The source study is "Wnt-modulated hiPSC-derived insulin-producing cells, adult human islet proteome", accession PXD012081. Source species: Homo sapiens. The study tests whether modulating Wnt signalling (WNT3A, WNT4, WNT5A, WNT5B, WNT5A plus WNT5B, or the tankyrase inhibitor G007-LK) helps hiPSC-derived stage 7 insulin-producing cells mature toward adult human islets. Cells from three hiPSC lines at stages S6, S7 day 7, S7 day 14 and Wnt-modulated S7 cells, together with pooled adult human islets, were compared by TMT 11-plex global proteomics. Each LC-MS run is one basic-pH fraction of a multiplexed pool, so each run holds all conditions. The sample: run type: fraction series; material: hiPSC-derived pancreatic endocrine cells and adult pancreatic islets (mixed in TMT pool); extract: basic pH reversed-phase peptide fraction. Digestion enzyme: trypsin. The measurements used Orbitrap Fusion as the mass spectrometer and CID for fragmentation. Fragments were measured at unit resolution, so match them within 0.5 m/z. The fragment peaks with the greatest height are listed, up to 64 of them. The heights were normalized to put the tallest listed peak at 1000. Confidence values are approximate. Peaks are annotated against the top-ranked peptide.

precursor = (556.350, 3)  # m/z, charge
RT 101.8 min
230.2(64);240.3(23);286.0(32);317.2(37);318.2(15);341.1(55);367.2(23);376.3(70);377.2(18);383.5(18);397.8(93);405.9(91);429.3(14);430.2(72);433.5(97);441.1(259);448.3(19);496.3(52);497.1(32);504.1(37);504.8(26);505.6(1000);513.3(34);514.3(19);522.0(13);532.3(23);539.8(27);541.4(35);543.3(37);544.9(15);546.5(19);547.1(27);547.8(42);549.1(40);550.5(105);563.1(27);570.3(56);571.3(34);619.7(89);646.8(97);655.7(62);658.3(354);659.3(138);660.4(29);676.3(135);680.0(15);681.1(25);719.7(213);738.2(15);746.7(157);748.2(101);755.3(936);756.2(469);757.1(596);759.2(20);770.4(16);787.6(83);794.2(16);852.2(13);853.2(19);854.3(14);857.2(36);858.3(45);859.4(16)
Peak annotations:
317.2	b1
376.3	y1
377.2	y1 isotope
430.2	b2
441.1	y3^2
505.6	y4^2
543.3	b3
550.5	parent-H2O^3
563.1	y5^2
619.7	y6^2
646.8	b7^2
658.3	b4
659.3	b4 isotope
676.3	y7^2
787.6	b5
Candidate peptides:
  [+229.1629]-SILDEFK[+229.1629]K[+229.1629]	99%
PTMs: a TMT 6/10/11-plex tag on the N-terminus, a TMT 6/10/11-plex tag on K7 and a TMT 6/10/11-plex tag on K8
Calculated mass: 1666.0274 Da
Share of listed intensity explained: 39%
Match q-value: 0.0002
Measured neutral mass: 1666.028 Da